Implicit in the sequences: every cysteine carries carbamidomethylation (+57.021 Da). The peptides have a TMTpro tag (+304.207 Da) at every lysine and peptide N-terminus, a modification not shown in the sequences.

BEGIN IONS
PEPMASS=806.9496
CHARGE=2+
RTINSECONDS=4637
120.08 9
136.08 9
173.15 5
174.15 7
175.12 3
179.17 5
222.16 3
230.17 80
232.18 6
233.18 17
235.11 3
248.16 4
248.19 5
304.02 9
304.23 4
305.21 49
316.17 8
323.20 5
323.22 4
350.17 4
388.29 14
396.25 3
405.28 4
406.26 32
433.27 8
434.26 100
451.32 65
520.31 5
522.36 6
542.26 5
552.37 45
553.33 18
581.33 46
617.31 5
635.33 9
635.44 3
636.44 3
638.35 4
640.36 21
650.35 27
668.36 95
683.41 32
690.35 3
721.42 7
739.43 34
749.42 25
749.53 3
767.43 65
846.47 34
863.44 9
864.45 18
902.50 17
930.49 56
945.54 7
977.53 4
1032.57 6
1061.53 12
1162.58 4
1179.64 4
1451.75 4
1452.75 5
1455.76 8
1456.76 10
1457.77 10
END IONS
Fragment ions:
451.32  y(1)
552.37  y(2)
683.41  y(3)
846.47  y(4)
945.54  y(5)
1032.57  y(6)
1179.64  y(7)
434.26  b(1)
581.33  b(2)
668.36  b(3)
767.43  b(4)
930.49  b(5)
1061.53  b(6)
1162.58  b(7)
650.35  b(3)-H2O
749.42  b(4)-H2O
406.26  a(1)
553.33  a(2)
640.36  a(3)
739.43  a(4)
902.50  a(5)
235.11  int(FS)
350.17  int(SVY)
120.08  Imm-F
136.08  Imm-Y
305.21  tag ion
Putative IDs:
#1 EFSVYMTK | 99%
Mods: only the fixed ones
Chemical formula: C62[13C]14H119N11[15N]4O20S
Calculated monoisotopic mass: 1611.8828 Da
Explained intensity: 72%
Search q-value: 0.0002
Precursor neutral mass: 1611.885 Da
Residues whose order the peaks leave open: none

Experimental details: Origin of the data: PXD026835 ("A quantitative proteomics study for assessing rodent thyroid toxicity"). The sample was prepared from Rattus norvegicus. Conditions of this sample: strain: Wistar (RjHan:WI), male; material: liver; fraction: 1. Cleavage enzyme: trypsin. For these measurements the instrument was Q Exactive HF and fragmentation was done by HCD.